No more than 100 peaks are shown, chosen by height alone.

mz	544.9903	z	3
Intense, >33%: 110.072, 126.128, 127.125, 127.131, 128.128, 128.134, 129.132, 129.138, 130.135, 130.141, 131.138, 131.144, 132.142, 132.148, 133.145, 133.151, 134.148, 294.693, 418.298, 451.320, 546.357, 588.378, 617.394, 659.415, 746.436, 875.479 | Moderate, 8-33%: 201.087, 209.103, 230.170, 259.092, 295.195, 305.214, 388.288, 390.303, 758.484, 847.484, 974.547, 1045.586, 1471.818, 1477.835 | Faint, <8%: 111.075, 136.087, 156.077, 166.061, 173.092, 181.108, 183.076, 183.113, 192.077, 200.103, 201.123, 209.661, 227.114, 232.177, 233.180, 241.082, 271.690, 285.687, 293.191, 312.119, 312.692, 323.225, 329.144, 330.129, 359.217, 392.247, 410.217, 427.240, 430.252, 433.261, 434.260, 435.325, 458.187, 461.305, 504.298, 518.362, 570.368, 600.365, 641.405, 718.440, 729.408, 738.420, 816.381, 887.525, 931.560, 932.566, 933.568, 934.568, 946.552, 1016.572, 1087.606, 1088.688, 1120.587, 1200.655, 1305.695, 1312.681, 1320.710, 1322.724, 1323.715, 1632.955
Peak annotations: 451.32 -> y1+, 588.38 -> y2+, 294.69 -> y2++, 659.42 -> y3+, 758.48 -> y4+, 887.53 -> y5+, 1016.57 -> y6+, 1087.61 -> y7+, 418.30 -> b1+, 617.39 -> b3+, 746.44 -> b4+, 875.48 -> b5+, 974.55 -> b6+, 1045.59 -> b7+, 570.37 -> y2-H2O+, 641.41 -> y3-H2O+, 600.37 -> b3-NH3+, 729.41 -> b4-NH3+, 390.30 -> a1+, 518.36 -> a2+, 718.44 -> a4+, 847.48 -> a5+, 946.55 -> a6+, 1632.96 -> parent+, 173.09 -> internal AE-CO, 181.11 -> internal AH-CO, 183.08 -> internal AE-H2O, 200.10 -> internal QA, 201.09 -> internal AE, 209.10 -> internal AH, 241.08 -> internal EE-H2O, 259.09 -> internal EE, 312.12 -> internal AEE-H2O, 329.14 -> internal QAE, 330.13 -> internal AEE, 458.19 -> internal QAEE, 110.07 -> imm H, 305.21 -> cleaved tag, 126.13 -> reporter ion, 127.13 -> reporter ion, 127.13 -> reporter ion, 128.13 -> reporter ion, 128.13 -> reporter ion, 129.13 -> reporter ion, 129.14 -> reporter ion, 130.14 -> reporter ion, 130.14 -> reporter ion, 131.14 -> reporter ion, 131.14 -> reporter ion, 132.14 -> reporter ion, 132.15 -> reporter ion, 133.15 -> reporter ion, 133.15 -> reporter ion, 134.15 -> reporter ion, 111.08 -> imm H isotope, 295.20 -> y2++ isotope
Hits:
1. [+304.2071]-LQAEEVAHK[+304.2071] - 99%
Modifications: a TMTpro tag on the N-terminus and a TMTpro tag on K9
Theoretical neutral mass: 1631.9492 Da
Precursor error: -0.1 ppm
Organism: Python bivittatus
Measured neutral mass: 1631.949 Da

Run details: The sample was taken from Python bivittatus. Conditions of this sample: material: heart ventricle tissue; mixed: pooled feeding timepoints (TMT multiplex). Cleaved with trypsin. Measured on Q Exactive HF-X. Fragment m/z values are singly charged equivalents where a charge could be assigned, and as recorded otherwise.